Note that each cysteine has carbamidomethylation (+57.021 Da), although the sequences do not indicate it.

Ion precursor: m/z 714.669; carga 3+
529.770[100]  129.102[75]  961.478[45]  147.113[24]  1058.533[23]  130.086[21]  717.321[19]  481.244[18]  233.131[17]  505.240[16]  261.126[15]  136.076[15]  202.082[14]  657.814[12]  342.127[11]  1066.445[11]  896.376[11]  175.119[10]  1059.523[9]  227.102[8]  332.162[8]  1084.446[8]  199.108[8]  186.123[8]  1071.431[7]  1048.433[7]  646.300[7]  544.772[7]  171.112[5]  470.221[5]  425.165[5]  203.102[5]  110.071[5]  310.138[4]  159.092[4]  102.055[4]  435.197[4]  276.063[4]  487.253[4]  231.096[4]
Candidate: SNESNHNLSTPPDDLSSTVK, strong
Elemental formula: C87H140N26O37
Theoretical neutral mass: 2140.9873 Da
Matched intensity: 63%
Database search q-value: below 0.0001
From protein: Pyridoxal-dependent decarboxylase domain-containing protein 1 (TRIADDRAFT_53620, B3RPQ2)
Protein positions: 391-410
Measured neutral mass: 2140.985 Da
Order not shown by the fragments: S1-N2, E3-L8, S9-T10, P12-V19
Peaks accounted for:
529.770[100](y10++)  129.102[75](y1-H2O)  961.478[45](y9)  147.113[24](y1)  1058.533[23](y10)  130.086[21](y1-NH3)  717.321[19](unassigned)  481.244[18](y9++)  233.131[17](unassigned)  505.240[16](unassigned)  261.126[15](unassigned)  136.076[15](unassigned)  202.082[14](b2)  657.814[12](unassigned)  342.127[11](unassigned)  1066.445[11](b10-H2O)  896.376[11](b8)  175.119[10](unassigned)  1059.523[9](unassigned)  227.102[8](unassigned)  332.162[8](unassigned)  1084.446[8](unassigned)  199.108[8](int(TP))  186.123[8](unassigned)  1071.431[7](unassigned)  1048.433[7](unassigned)  646.300[7](unassigned)  544.772[7](unassigned)  171.112[5](int(TP-CO))  470.221[5](unassigned)  425.165[5](int(PPDD))  203.102[5](unassigned)  110.071[5](imm(H))  310.138[4](int(PPD))  159.092[4](unassigned)  102.055[4](imm(E))  435.197[4](unassigned)  276.063[4](unassigned)  487.253[4](unassigned)  231.096[4](unassigned)

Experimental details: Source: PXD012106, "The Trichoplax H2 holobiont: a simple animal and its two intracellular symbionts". Species sampled: Trichoplax sp. H2. Sample conditions: material: whole animals. enzyme=trypsin. Setup: Q Exactive, HCD.